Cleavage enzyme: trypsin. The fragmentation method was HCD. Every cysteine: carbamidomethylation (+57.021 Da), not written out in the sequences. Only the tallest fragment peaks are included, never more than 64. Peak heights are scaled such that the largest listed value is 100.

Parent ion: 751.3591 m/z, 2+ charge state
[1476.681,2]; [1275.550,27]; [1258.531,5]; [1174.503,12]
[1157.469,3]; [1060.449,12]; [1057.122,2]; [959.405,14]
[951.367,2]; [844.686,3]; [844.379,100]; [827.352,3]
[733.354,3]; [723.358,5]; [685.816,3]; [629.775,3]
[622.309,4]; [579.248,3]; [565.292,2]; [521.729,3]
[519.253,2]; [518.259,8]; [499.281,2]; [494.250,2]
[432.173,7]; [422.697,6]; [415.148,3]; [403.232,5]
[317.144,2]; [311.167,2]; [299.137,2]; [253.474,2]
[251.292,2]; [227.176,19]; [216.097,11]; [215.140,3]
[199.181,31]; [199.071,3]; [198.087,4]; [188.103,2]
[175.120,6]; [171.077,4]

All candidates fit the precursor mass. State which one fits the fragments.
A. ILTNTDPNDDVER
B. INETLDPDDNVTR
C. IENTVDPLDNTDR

A
Compare the matched b and y ions: 10 for A, 1 for B and 2 for C.

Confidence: near certain
Assigned peaks: 175.120 y1, 403.232 y3, 518.259 y4, 844.379 y7, 422.697 y7²⁺, 959.405 y8, 1060.449 y9, 1174.503 y10, 1275.550 y11, 227.176 b2, 827.352 y7-NH3, 521.729 y9-H2O²⁺, 1157.469 y10-NH3, 579.248 y10-NH3²⁺, 1258.531 y11-NH3, 685.816 y12-H2O²⁺, 199.181 a2, 188.103 internal TN-CO, 198.087 internal TN-H2O, 215.140 internal LT, 216.097 internal TN, 299.137 internal TNT-H2O, 317.144 internal TNT, 432.173 internal TNTD